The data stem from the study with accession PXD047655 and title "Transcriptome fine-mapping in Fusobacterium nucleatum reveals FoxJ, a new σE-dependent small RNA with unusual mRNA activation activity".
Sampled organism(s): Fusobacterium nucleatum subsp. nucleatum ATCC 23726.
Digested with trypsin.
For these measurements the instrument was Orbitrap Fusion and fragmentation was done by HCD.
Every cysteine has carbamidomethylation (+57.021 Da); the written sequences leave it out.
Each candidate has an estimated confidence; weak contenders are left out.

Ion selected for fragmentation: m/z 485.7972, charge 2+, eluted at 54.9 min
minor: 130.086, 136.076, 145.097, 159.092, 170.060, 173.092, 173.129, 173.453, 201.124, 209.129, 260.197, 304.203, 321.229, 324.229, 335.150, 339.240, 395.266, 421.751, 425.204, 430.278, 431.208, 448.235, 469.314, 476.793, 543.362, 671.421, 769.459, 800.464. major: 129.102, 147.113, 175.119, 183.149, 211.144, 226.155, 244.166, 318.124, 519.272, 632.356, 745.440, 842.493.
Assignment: KPILAICR 99%
Precursor mass error: +0.5 ppm; Bond coverage: 7 of 7; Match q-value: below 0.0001; Measured neutral mass: 969.580 Da; Stretches of unproven order: none
Assigned peaks: 175.12: y1 | 335.15: y2 | 448.24: y3 | 519.27: y4 | 632.36: y5 | 745.44: y6 | 842.49: y7 | 421.75: y7²⁺ | 226.16: b2 | 339.24: b3 | 318.12: y2-NH3 | 431.21: y3-NH3 | 209.13: b2-NH3 | 321.23: b3-H2O | 476.79: parent-H2O²⁺ | 183.15: internal-PI-CO | 211.14: internal-PI | 324.23: internal-PIL | 395.27: internal-PILA
Probable co-eluting peptide: TAEQIAALR (2+, m/z 486.78): 173.09: b2 | 430.28: y4 | 543.36: y5 | 671.42: y6 | 800.46: y7